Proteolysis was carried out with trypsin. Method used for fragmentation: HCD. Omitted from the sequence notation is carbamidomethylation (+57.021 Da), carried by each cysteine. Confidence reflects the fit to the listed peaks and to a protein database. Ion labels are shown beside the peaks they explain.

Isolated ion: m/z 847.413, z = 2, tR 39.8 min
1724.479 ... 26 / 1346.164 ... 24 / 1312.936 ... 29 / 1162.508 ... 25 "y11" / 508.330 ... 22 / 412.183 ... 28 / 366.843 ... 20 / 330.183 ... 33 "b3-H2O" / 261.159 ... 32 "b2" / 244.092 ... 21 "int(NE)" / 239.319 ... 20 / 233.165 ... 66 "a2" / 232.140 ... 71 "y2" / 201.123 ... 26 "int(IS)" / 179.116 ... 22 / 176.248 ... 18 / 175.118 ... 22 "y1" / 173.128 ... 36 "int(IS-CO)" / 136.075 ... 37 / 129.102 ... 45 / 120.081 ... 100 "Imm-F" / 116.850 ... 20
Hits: {"FISIANSINENSGDGR": 0.85, "none of these": 0.15}
Modified residues: none
Theoretical neutral mass: 1692.8067 Da
Explained intensity: 58%
Cleavages seen: 4 of 15
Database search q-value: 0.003
Residues whose order the peaks leave open: F1-I2, S3-A5, N6-D14